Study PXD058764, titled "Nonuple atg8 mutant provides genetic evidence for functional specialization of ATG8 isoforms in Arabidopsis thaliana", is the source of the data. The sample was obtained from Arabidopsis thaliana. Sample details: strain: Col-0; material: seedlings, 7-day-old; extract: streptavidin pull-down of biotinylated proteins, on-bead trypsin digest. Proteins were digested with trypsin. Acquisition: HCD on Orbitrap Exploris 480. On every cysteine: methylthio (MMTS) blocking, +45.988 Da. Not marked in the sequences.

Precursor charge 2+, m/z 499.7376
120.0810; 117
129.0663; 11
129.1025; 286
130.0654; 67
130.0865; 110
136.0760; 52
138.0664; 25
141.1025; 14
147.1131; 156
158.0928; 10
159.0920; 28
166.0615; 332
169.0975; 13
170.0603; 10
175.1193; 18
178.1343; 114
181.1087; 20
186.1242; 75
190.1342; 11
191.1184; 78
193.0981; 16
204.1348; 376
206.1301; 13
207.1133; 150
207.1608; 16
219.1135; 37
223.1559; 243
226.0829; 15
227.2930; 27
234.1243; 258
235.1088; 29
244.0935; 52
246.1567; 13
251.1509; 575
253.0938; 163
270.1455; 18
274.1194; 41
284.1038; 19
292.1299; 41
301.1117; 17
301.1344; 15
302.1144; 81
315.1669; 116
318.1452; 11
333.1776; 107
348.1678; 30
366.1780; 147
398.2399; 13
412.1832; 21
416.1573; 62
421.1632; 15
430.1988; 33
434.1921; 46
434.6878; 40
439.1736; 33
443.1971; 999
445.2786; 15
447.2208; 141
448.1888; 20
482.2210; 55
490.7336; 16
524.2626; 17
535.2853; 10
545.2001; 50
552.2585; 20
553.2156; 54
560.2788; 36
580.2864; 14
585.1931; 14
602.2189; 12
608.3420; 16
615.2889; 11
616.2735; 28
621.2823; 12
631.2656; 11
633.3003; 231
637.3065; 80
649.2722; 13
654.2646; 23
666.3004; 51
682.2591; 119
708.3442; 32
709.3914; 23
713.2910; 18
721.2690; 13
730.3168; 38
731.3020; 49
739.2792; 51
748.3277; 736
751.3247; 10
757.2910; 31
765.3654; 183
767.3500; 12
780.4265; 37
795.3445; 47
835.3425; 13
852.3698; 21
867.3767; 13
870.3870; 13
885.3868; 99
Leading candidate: LHDWNEGK (confidence 99%)
PTMs: none
Formula: C44H63N13O14
Monoisotopic mass: 997.4617 Da
Precursor error: -1.1 ppm
Share of listed intensity explained: 69%
Bonds covered: 7 of 7
Observed mass: 997.461 Da
Fragment matches: 129.1025 y1-H2O, 130.0865 y1-NH3, 147.1131 y1, 159.0920 immonium W, 186.1242 y2-H2O, 204.1348 y2, 223.1559 a2, 226.0829 internal-NE-H2O, 244.0935 internal-NE, 251.1509 b2, 253.0938 internal-HD, 274.1194 internal-DW-CO, 302.1144 internal-DW, 315.1669 y3-H2O, 333.1776 y3, 348.1678 b3-H2O, 366.1780 b3, 416.1573 internal-DWN, 430.1988 y4-NH3, 434.1921 y7-H2O++, 434.6878 y7-NH3++, 439.1736 internal-HDW, 443.1971 y7++, 447.2208 y4, 490.7336 p-H2O++, 524.2626 a4, 545.2001 internal-DWNE, 552.2585 b4, 553.2156 internal-HDWN, 615.2889 y5-H2O, 616.2735 y5-NH3, 633.3003 y5, 649.2722 b5-NH3, 666.3004 b5, 730.3168 y6-H2O, 731.3020 y6-NH3, 748.3277 y6, 767.3500 a6, 795.3445 b6, 835.3425 b7-NH3, 852.3698 b7, 867.3767 y7-H2O, 885.3868 y7